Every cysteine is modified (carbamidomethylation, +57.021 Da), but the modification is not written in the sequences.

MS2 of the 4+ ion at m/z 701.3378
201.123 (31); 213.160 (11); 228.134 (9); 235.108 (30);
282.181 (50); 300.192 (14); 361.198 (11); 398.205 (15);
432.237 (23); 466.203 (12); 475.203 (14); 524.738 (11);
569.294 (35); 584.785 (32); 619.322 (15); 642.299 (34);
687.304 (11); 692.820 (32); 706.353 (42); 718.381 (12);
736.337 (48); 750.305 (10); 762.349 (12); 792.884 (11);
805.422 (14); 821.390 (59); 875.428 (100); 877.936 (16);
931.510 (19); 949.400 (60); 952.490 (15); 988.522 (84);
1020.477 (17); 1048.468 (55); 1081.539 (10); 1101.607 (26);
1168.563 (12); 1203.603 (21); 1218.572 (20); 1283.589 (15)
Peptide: DFTDRDAQVLGLSTDSEFVHHAWR
Match confidence: 99%
PTMs: none | Backbone bonds with an ion: 16 of 23 | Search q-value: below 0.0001 | Source protein: Alkyl hydroperoxide reductase C (ahpC, Q1DC07) | Taxon: Myxococcus xanthus | Order taken from the database: D1-D6, A7-Q8, W23-R24
Fragment matches: [(361.20, "y2"), (432.24, "y3"), (569.29, "y4"), (706.35, "y5"), (805.42, "y6"), (952.49, "y7"), (1081.54, "y8"), (1168.56, "y9"), (584.79, "y9++"), (1283.59, "y10"), (642.30, "y10++"), (692.82, "y11++"), (736.34, "y12++"), (792.88, "y13++"), (821.39, "y14++"), (877.94, "y15++"), (750.31, "b6"), (949.40, "b8"), (475.20, "b8++"), (1048.47, "b9"), (524.74, "b9++"), (1218.57, "b11"), (466.20, "b8-H2O++"), (235.11, "a2"), (1020.48, "a9"), (201.12, "int(LS)"), (213.16, "int(VL)"), (228.13, "int(QV)")]

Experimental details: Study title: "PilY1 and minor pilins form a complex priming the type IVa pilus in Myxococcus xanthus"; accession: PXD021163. The biological source of the sample is Myxococcus xanthus DK 1622. The protease used was trypsin. The measurements were made on Q Exactive.